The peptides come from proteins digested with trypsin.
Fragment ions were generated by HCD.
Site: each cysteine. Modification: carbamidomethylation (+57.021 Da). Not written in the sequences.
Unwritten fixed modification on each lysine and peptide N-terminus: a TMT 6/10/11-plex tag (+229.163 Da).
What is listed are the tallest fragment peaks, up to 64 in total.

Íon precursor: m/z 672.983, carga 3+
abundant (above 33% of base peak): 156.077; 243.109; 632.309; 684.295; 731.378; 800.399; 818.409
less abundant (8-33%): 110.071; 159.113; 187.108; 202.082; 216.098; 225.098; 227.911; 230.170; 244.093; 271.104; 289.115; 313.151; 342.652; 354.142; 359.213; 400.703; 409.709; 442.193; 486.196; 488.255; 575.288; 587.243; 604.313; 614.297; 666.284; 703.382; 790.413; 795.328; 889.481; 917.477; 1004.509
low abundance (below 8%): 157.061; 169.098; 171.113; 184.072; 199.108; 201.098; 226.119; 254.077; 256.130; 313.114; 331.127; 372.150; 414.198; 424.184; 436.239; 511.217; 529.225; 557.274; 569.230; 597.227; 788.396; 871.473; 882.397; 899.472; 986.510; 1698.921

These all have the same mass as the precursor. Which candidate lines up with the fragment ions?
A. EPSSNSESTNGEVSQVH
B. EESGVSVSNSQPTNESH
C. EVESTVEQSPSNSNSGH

B fits best. b and y ion matches: 2 for A, 15 for B and 2 for C.

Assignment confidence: 99%
Fragment ions: y1 (156.077); y2 (243.109); y3 (372.150); y4 (486.196); y5 (587.243); y6 (684.295); y6 2+ (342.652); b1 (359.213); b2 (488.255); b3 (575.288); b4 (632.309); b5 (731.378); b6 (818.409); b7 (917.477); b8 (1004.509); y2-H2O (225.098); y3-H2O (354.142); y5-H2O (569.230); y6-H2O (666.284); y7-NH3 (795.328); b3-H2O (557.274); b4-H2O (614.297); b6-H2O (800.399); b7-H2O (899.472); a4 (604.313); a5 (703.382); a6 (790.413); a7 (889.481); internal-VS-CO (159.113); internal-VS-H2O (169.098); internal-PT-CO (171.113); internal-SN-H2O (184.072); internal-VS (187.108); internal-PT (199.108); internal-SN (202.082); internal-SQ (216.098); internal-QP (226.119); internal-NE (244.093); internal-SNS-H2O (271.104); internal-SNS (289.115); internal-NES-H2O (313.114); internal-SQP (313.151); internal-NES (331.127); internal-SQPT (414.198); internal-PTNE (442.193); internal-PTNES (529.225); Imm-H (110.071); cleaved tag (230.170)